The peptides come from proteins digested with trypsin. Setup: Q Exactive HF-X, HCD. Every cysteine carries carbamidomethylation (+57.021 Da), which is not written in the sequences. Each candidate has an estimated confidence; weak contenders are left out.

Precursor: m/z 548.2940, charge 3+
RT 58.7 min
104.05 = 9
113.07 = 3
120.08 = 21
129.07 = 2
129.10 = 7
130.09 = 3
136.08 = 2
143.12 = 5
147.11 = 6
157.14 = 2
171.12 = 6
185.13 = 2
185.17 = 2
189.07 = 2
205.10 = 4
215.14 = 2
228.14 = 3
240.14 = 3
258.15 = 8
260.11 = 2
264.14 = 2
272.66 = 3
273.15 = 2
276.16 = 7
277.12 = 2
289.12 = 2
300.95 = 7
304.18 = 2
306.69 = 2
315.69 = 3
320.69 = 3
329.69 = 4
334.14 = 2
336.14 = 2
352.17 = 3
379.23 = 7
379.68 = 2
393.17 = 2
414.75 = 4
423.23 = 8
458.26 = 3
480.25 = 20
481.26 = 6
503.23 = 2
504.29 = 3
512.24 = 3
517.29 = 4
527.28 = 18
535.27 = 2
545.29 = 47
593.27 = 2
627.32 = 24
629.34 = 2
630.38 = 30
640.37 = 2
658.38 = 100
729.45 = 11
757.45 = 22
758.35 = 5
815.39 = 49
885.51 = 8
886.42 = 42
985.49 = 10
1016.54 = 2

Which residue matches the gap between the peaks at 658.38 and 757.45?
Between the peaks lies a gap of 99.07, matching valine (V), for which the residue mass is 99.07.

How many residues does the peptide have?
15 residues.

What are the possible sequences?
RFPGSIVAGMFGFEK (0.99)

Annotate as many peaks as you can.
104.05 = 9 Imm-M
113.07 = 3 unassigned
120.08 = 21 Imm-F
129.07 = 2 internal-AG
129.10 = 7 y1-H2O
130.09 = 3 y1-NH3
136.08 = 2 unassigned
143.12 = 5 internal-VA-CO
147.11 = 6 y1
157.14 = 2 unassigned
171.12 = 6 internal-VA
185.13 = 2 unassigned
185.17 = 2 unassigned
189.07 = 2 internal-GM
205.10 = 4 internal-FG
215.14 = 2 unassigned
228.14 = 3 internal-VAG
240.14 = 3 unassigned
258.15 = 8 y2-H2O
260.11 = 2 internal-AGM
264.14 = 2 b5-H2O(2+)
272.66 = 3 unassigned
273.15 = 2 b5(2+)
276.16 = 7 y2
277.12 = 2 internal-FE
289.12 = 2 unassigned
300.95 = 7 unassigned
304.18 = 2 b2
306.69 = 2 unassigned
315.69 = 3 unassigned
320.69 = 3 b6-H2O(2+)
329.69 = 4 b6(2+)
334.14 = 2 internal-GFE
336.14 = 2 internal-GMF
352.17 = 3 internal-FGF
379.23 = 7 b7(2+)
379.68 = 2 y6(2+)
393.17 = 2 internal-GMFG
414.75 = 4 b8(2+)
423.23 = 8 y3
458.26 = 3 b4
480.25 = 20 y4
481.26 = 6 unassigned
503.23 = 2 unassigned
504.29 = 3 unassigned
512.24 = 3 unassigned
517.29 = 4 a5
527.28 = 18 b5-H2O
535.27 = 2 unassigned
545.29 = 47 b5
593.27 = 2 unassigned
627.32 = 24 y5
629.34 = 2 unassigned
630.38 = 30 a6
640.37 = 2 b6-H2O
658.38 = 100 b6
729.45 = 11 a7
757.45 = 22 b7
758.35 = 5 unassigned
815.39 = 49 y7
885.51 = 8 b9
886.42 = 42 y8
985.49 = 10 y9
1016.54 = 2 b10

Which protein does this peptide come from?
LemA family protein (lemA, A0A1D2KQS5, Brochothrix thermosphacta), residues 155 to 169.

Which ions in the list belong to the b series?
b2, b4, b5, b6, b7, b8, b9 and b10.

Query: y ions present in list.
y1, y2, y3, y4, y5, y6, y7, y8 and y9.

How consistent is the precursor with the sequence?
Calculation gives m/z 548.2852, hence an error of +16.1 ppm.